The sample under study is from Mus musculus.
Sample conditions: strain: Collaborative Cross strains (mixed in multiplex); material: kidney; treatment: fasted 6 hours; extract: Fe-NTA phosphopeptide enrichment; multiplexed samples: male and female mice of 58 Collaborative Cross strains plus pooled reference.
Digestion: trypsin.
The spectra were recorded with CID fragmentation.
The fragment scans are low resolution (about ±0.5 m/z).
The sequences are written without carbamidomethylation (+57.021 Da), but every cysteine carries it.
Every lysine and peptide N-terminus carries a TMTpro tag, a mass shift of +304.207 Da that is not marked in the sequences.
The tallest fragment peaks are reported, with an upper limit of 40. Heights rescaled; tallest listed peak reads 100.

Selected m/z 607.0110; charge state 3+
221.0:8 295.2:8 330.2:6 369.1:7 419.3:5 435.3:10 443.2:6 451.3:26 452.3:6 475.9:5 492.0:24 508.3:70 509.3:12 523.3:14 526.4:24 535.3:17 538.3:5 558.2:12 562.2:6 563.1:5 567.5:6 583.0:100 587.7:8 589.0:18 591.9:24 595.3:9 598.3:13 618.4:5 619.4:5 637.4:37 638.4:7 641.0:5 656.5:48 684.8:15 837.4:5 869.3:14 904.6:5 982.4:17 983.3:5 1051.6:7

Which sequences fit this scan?
FQGLAETGIM[Oxidation]K
Est. probability: 0.98

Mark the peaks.
451.3	y1
598.3	y2
435.3	y5++
535.3	y7++
591.9	y8++
452.3	b1
637.4	b3
475.9	b6++
1051.6	b7
583.0	y8-H2O++
562.2	b2-H2O
619.4	b3-H2O
526.4	b7++ or y7-H2O++
684.8	b10++ or y10++
638.4	b3 M+1